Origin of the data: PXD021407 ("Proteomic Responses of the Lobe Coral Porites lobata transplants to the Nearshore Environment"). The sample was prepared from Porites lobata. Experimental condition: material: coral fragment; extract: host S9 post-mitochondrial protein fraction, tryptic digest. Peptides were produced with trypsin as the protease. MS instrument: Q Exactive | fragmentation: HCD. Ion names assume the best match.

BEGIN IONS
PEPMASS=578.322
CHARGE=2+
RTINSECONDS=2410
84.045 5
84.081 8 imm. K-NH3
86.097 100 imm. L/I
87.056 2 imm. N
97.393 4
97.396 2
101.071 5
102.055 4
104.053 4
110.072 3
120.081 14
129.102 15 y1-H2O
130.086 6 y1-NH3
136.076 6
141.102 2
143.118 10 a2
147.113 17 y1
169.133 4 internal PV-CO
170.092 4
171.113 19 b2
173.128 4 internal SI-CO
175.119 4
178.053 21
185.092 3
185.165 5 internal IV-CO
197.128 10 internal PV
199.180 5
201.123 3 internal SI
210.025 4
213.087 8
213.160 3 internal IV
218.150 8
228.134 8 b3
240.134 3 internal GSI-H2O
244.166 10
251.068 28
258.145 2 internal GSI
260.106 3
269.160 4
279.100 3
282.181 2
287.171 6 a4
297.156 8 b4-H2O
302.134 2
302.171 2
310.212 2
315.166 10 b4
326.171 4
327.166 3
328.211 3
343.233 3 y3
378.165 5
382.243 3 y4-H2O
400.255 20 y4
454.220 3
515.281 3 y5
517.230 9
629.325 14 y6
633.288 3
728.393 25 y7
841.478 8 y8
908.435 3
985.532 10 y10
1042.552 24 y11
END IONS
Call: IGGSIVNDGPVK
Confidence: very high
Close rivals: none
PTMs: none
Chemical formula: C50H86N14O17
Monoisotopic mass: 1154.6295 Da
Explained intensity: 64%
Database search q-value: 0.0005
Organism: Porites lobata
Measured neutral mass: 1154.629 Da
Order not fixed by the main ion series: P10-V11